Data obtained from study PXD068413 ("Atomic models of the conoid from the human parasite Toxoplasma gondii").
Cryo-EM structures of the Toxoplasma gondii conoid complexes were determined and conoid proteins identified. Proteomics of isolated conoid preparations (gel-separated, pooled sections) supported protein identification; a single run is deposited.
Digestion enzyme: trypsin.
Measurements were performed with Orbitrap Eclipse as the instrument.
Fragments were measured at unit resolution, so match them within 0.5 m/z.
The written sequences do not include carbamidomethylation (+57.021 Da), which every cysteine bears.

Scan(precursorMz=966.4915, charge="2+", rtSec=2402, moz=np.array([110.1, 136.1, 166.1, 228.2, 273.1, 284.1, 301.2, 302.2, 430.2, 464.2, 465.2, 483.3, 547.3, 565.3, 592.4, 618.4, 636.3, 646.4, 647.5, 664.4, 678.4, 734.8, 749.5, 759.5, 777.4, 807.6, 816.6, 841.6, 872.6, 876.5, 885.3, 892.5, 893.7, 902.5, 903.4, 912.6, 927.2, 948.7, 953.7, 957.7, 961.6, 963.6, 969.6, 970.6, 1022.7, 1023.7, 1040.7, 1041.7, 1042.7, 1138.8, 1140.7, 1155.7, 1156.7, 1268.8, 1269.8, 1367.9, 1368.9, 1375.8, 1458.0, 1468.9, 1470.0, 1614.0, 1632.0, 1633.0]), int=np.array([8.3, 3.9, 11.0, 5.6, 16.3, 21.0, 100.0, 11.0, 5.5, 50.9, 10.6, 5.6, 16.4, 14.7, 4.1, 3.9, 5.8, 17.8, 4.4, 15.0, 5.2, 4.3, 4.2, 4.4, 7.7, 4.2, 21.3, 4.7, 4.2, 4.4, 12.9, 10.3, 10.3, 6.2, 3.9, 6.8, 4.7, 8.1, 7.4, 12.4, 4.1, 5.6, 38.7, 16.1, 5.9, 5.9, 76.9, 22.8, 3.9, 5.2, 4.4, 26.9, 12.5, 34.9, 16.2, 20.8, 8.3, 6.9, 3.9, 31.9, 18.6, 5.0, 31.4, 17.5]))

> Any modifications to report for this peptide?
No, there is none to report.

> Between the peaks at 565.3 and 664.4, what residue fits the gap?
Taking the difference yields 99.1, in agreement with valine (V), residue mass 99.1.

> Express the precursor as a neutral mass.
1930.968 Da, calculated as (m/z − 1.00728) × 2.

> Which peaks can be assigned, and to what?
301.2 = b2, 1040.7 = y9, 464.2 = b3, 969.6 = y8, 1268.8 = y11, 1468.9 = y13, 1632.0 = y14, 1155.7 = y10, 1041.7 = y9 M+1, 816.6 = y14 2+, 1367.9 = y12, 1470.0 = y13 M+1, 646.4 = b5-H2O, 1633.0 = y14 M+1, 547.3 = b4-H2O, 273.1 = a2, 1269.8 = y11 M+1, 970.6 = y8 M+1, 664.4 = b5, 565.3 = b4, 885.3 = y15 2+, 1156.7 = y10 M+1, 957.7 = precursor-H2O 2+, 465.2 = b3 M+1, 893.7 = b15 2+, 892.5 = b7, 1368.9 = y12 M+1, 110.1 = immonium H, 777.4 = b6, 1023.7 = y9-NH3, 1022.7 = y9-H2O, 636.3 = a5, 963.6 = b8, 678.4 = y5, 1614.0 = y14-H2O, 647.5 = b5-H2O M+1, 759.5 = b6-H2O, 749.5 = a6, 807.6 = y14-H2O 2+, 872.6 = y7

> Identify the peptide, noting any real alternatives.
YHYTVIDAPGHRDFIK (0.99)

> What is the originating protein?
Elongation factor 1-alpha (TGME49_286420, A0A125YKL3), residues 85 to 100.

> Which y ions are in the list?
y5, y7, y8, y9, y10, y11, y12, y13, y14 and y15.

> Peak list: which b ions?
b2, b3, b4, b5, b6, b7, b8 and b15.